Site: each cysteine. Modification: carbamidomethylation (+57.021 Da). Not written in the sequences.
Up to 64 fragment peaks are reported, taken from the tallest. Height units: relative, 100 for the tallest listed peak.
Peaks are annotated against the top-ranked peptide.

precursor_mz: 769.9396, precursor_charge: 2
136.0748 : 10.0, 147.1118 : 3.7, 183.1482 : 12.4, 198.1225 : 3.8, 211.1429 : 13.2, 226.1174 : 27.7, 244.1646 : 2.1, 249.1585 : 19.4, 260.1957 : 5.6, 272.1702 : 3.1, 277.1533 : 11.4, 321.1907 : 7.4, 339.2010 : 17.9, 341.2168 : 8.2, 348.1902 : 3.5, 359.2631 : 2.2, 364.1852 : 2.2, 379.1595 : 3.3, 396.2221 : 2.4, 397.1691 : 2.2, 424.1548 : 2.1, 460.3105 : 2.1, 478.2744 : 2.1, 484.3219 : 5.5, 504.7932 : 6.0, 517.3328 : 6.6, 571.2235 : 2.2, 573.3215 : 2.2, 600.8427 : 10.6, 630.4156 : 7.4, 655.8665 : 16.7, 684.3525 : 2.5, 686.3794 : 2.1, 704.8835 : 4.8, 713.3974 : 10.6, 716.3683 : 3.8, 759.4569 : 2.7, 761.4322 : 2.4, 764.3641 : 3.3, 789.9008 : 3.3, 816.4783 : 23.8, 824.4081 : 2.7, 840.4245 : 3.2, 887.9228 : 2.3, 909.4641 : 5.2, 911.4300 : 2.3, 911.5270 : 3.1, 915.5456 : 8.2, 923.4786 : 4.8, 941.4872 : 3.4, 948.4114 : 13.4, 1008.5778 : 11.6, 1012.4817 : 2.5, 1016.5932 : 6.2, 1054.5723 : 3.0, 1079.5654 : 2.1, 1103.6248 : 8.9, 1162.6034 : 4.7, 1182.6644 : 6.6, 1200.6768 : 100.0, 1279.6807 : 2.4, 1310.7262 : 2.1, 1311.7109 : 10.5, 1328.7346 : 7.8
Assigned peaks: [(147.11, "y1"), (183.15, "a2"), (198.12, "internal PQ-CO"), (211.14, "b2"), (226.12, "internal PQ"), (260.20, "y2"), (321.19, "b3-H2O"), (339.20, "b3"), (359.26, "y3"), (460.31, "y4"), (517.33, "y5"), (600.84, "y12²⁺"), (630.42, "y6"), (655.87, "y13-H2O²⁺"), (704.88, "y14-NH3²⁺"), (713.40, "y14²⁺"), (759.46, "y7"), (761.43, "precursor-NH3²⁺"), (816.48, "y8"), (909.46, "b9"), (915.55, "y9"), (1016.59, "y10"), (1079.57, "b11"), (1103.62, "y11"), (1162.60, "b12-H2O"), (1182.66, "y12-H2O"), (1200.68, "y12"), (1279.68, "b13"), (1310.73, "y13-H2O"), (1311.71, "y13-NH3"), (1328.73, "y13")]
Candidate: LPQPSTVGELGTVLK
Conf.: 99%
Other candidates: none
PTMs: none
Molecular formula: C69H119N17O22
Precursor mass error: -4.5 ppm
Intensity explained: 69%
Bonds covered: 14 of 14
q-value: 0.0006
From protein: Myeloperoxidase (Mpo, P11247)
Species: Mus musculus
Neutral mass: 1537.865 Da

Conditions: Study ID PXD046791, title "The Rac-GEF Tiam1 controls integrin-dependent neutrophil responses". Organism: Mus musculus. Sample details: material: neutrophils; treatment: fMLP; bait GST-Rac1-G15A; extract: GST-Rac1-G15A pull-down, high-pH reversed-phase fractions. Digest: trypsin. Run on Orbitrap Fusion Lumos, fragmented with HCD.